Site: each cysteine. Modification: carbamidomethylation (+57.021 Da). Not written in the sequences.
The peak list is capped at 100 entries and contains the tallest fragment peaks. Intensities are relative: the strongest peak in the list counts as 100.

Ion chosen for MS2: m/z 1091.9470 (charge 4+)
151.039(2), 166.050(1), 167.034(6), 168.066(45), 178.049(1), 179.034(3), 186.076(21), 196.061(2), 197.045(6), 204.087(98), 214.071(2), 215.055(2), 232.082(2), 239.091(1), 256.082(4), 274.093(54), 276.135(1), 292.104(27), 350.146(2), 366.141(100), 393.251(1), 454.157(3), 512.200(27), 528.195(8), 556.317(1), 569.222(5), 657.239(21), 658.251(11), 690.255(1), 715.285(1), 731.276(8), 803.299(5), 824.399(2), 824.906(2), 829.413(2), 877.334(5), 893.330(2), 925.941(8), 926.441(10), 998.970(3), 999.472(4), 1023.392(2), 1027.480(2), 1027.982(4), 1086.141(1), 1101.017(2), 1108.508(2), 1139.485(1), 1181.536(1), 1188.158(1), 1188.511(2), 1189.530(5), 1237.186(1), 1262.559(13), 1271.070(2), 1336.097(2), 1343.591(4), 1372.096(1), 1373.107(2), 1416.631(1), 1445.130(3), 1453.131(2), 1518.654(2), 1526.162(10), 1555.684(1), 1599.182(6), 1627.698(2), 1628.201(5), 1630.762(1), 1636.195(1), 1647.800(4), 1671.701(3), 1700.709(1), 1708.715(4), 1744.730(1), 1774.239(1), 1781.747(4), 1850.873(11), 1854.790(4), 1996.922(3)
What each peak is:
| m/z | ion |
|---|---|
| 393.251 | y3 +FVK |
| 556.317 | y4 +Y |
| 829.413 | y7 +GSE |
| 926.441 | y8-NH3 |
| 168.066 | HexNAc-2H2O |
| 186.076 | HexNAc-H2O |
| 204.087 | HexNAc |
| 274.093 | NeuAc-H2O |
| 292.104 | NeuAc |
| 366.141 | HexHexNAc |
| 512.200 | HexHexNAcFuc |
| 528.195 | Hex2HexNAc |
| 657.239 | HexHexNAcNeuAc |
| 824.399 | Y0^2 |
| 925.941 | Y1^2 |
| 998.970 | Y1+Fuc^2 |
| 1027.480 | Y2^2 |
| 1108.508 | Y3^2 |
| 1189.530 | Y4^2 |
| 1647.800 | Y0 |
| 1850.873 | Y1 |
| 1996.922 | Y1+Fuc |
| 276.135 | int FQ |
| 824.906 | Y0^2 isotope |
| 999.472 | Y1+Fuc^2 isotope |
| 1027.982 | Y2^2 isotope |
Possible sequences:
1. LAFQNMN(HexNAc5Hex6Fuc1NeuAc2)GSEYFVK at M+1: 90%
Molecular formula: C179H279N25O97S; Explained intensity: 74%; Protein's organism: Homo sapiens; Stretches of unproven order: L1-N7, G8-E10, F12-K14

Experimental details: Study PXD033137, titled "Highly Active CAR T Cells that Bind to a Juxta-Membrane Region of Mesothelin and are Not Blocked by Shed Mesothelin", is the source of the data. This one is from Homo sapiens. The study maps the protease cleavage sites that release shed mesothelin (MSLN) from cells, to support an antibody and CAR T cells that bind the juxta-membrane region. Shed MSLN was immunoaffinity-purified from patient ascites, fractionated and trypsin-digested to identify its C-terminal ends by LC-MS. Sample details: extract: anti-MSLN affinity-purified shed MSLN, trypsin digest; fraction: fraction 4. The peptides result from digestion with trypsin. Run on Orbitrap Fusion.